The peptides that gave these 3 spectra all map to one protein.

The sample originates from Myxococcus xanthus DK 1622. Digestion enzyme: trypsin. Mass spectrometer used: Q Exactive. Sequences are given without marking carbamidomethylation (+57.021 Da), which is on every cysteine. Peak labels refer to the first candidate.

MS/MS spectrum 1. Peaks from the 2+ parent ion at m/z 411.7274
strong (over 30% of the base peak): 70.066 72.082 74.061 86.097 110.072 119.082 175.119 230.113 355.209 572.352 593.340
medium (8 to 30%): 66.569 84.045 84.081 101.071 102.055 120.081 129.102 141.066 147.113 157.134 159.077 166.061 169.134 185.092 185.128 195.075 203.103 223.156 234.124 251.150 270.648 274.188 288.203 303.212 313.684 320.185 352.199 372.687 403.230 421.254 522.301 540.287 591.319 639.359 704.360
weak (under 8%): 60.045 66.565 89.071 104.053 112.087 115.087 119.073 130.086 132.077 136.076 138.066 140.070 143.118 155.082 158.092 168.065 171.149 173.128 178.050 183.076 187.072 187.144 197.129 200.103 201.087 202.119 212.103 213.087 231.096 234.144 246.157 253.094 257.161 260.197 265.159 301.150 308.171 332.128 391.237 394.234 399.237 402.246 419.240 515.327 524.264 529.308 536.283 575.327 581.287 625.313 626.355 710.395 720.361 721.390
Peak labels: {"175.12": "y1", "274.19": "y2", "421.25": "y3", "522.30": "y4", "593.34": "y5", "230.11": "b2", "301.15": "b3", "158.09": "y1-NH3", "257.16": "y2-NH3", "575.33": "y5-H2O", "352.20": "y6-H2O++", "212.10": "b2-H2O", "213.09": "b2-NH3", "74.06": "a1", "202.12": "a2", "72.08": "imm. V", "84.05": "imm. Q-NH3", "101.07": "imm. Q", "112.09": "imm. R-NH3", "120.08": "imm. F"}
First choice: TQATFVR - 99%
Looks chimeric with: IHGLAGVR/2 at m/z 411.75, with b2 251.15, b3 308.17, y4 402.25, y5 515.33, y6 572.35

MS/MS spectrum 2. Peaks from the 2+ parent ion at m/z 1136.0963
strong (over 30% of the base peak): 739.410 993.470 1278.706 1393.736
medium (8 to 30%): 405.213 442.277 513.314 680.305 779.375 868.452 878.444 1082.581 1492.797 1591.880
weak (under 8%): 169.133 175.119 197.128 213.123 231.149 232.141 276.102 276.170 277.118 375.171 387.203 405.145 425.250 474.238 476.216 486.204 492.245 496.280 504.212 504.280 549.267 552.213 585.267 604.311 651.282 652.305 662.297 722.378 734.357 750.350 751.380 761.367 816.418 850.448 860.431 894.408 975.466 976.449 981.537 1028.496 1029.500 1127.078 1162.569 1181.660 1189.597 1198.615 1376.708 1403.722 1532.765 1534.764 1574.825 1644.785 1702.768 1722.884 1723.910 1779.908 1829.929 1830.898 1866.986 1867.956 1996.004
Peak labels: {"175.12": "y1", "232.14": "y2", "442.28": "y4", "513.31": "y5", "739.41": "y7", "868.45": "y8", "981.54": "y9", "1082.58": "y10", "1181.66": "y11", "1278.71": "y12", "1393.74": "y13", "1492.80": "y14", "1591.88": "y15", "1996.00": "y19", "276.17": "b2", "405.21": "b3", "492.25": "b4", "549.27": "b5", "680.31": "b6", "779.38": "b7", "878.44": "b8", "993.47": "b9", "1189.60": "b11", "1403.72": "b13", "1532.77": "b14", "425.25": "y4-NH3", "722.38": "y7-NH3", "850.45": "y8-H2O", "1376.71": "y13-NH3", "387.20": "b3-H2O", "474.24": "b4-H2O", "662.30": "b6-H2O", "761.37": "b7-H2O", "860.43": "b8-H2O", "975.47": "b9-H2O", "976.45": "b9-NH3", "751.38": "a7", "1127.08": "precursor-H2O++", "169.13": "internal PV-CO", "197.13": "internal PV", "276.10": "internal SGM", "277.12": "internal FE", "375.17": "internal SGMV", "405.15": "internal ESGM"}
First choice: KFESGMVVDPVTIEPEAPLGR - 90%

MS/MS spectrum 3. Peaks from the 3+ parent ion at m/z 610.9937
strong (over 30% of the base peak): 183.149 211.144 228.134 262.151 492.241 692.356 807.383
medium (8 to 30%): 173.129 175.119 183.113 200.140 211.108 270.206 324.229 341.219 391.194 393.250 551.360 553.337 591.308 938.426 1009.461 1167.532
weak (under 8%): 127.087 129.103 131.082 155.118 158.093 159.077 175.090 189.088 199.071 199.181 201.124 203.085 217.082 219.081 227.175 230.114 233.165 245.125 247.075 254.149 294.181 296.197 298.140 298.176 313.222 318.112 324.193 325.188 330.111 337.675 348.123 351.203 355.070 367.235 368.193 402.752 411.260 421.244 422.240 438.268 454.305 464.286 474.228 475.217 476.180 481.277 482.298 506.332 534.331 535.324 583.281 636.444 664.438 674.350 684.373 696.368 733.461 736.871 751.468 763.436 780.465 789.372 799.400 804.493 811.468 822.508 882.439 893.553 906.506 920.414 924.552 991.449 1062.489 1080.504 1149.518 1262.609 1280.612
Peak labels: {"175.12": "y1", "262.15": "y2", "391.19": "y3", "492.24": "y4", "591.31": "y5", "692.36": "y6", "807.38": "y7", "938.43": "y8", "1009.46": "y9", "1080.50": "y10", "1167.53": "y11", "1280.61": "y12", "228.13": "b2", "341.22": "b3", "438.27": "b4", "551.36": "b5", "664.44": "b6", "751.47": "b7", "822.51": "b8", "893.55": "b9", "158.09": "y1-NH3", "245.13": "y2-NH3", "474.23": "y4-H2O", "475.22": "y4-NH3", "674.35": "y6-H2O", "337.68": "y6-H2O++", "789.37": "y7-H2O", "920.41": "y8-H2O", "991.45": "y9-H2O", "1062.49": "y10-H2O", "1149.52": "y11-H2O", "1262.61": "y12-H2O", "736.87": "y14-H2O++", "211.11": "b2-NH3", "324.19": "b3-NH3", "421.24": "b4-NH3", "534.33": "b5-NH3", "733.46": "b7-H2O", "804.49": "b8-H2O", "200.14": "a2", "313.22": "a3", "636.44": "a6", "131.08": "internal SA-CO", "159.08": "internal SA", "173.13": "internal LS-CO", "175.09": "internal AM-CO", "183.11": "internal LS-H2O", "183.15": "internal IP-CO", "189.09": "internal DT-CO", "199.07": "internal DT-H2O", "199.18": "internal LL-CO", "201.12": "internal LS", "203.09": "internal AM", "211.14": "internal IP", "217.08": "internal DT", "219.08": "internal MD-CO", "227.18": "internal LL", "230.11": "internal SAA", "247.08": "internal MD", "318.11": "internal AMD", "324.23": "internal IPL", "325.19": "internal NIP", "330.11": "internal MDT-H2O", "348.12": "internal MDT", "411.26": "internal PLLS", "482.30": "internal PLLSA", "553.34": "internal PLLSAA"}
First choice: LNIPLLSAAMDTVTESR - 99%

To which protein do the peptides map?
Inosine-5'-monophosphate dehydrogenase (guaB, Q1D5W4).

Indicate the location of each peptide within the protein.
LNIPLLSAAMDTVTESR (41-57), KFESGMVVDPVTIEPEAPLGR (89-109), TQATFVR (453-459).

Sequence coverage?
The peptides cover 45 of the 485 residues, i.e. 9%.